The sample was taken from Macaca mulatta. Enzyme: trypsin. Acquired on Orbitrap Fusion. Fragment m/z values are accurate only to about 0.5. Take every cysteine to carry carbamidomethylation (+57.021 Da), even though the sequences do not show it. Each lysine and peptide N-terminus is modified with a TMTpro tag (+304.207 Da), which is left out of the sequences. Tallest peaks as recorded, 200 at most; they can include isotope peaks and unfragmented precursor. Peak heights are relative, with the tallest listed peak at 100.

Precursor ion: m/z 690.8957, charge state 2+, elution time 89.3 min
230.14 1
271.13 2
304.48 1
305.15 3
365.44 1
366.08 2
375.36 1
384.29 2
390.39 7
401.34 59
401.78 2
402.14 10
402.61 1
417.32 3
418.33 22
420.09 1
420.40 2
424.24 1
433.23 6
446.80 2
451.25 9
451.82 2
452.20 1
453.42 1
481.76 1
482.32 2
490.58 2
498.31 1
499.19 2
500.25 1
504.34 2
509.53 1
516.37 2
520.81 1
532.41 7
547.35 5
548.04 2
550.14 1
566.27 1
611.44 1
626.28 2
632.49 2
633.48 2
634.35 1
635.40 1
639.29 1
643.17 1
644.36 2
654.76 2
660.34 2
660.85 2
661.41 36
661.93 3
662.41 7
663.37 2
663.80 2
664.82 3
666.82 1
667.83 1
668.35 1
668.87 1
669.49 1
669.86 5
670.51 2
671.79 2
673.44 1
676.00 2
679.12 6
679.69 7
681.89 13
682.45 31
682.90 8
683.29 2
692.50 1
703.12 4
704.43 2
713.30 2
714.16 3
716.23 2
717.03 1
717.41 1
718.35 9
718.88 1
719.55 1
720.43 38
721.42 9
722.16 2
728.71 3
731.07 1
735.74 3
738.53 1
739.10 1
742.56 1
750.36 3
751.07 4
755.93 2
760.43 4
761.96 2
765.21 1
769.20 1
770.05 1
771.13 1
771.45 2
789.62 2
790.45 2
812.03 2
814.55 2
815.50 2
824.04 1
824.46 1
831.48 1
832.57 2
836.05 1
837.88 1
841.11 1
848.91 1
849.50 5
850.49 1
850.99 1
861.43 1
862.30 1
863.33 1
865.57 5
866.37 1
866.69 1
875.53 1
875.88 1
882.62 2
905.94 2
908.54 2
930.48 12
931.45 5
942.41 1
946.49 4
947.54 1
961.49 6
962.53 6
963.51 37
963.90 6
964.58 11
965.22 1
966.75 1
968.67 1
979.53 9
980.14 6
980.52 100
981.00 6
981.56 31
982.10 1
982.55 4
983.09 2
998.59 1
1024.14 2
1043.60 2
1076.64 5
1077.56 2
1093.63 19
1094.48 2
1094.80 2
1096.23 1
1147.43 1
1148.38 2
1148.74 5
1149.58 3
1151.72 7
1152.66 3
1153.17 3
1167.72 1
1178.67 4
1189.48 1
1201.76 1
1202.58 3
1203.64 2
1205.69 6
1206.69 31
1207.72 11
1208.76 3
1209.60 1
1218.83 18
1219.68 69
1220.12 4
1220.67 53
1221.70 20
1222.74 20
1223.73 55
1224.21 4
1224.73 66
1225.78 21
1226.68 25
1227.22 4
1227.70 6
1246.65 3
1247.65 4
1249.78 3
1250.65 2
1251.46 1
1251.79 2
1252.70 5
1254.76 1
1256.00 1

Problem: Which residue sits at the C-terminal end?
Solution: Arginine, written R.

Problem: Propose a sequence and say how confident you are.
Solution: INEGFDLLR
Assignment confidence: secure, 99%
Other contenders: none in contention

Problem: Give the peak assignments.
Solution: b6 (980.52) | y3 (401.34) | y6 (720.43) | y8 (963.51) | b3 (661.41) | b8 (1206.69) | b1 (418.33) | b7 (1093.63) | p-H2O++ (681.89) | b8 M+1 (1207.72) | y6 M+1 (721.42) | b4 (718.35) | a1 (390.39) | b2 (532.41) | b5 (865.57) | b7-NH3 (1076.64) | y7 (849.50) | y8-NH3 (946.49) | a8 (1178.67) | a3 (633.48) | y4 (516.37) | b7-NH3 M+1 (1077.56) | b7 M+1 (1094.48) | y7 M+1 (850.49) | y8-NH3 M+1 (947.54)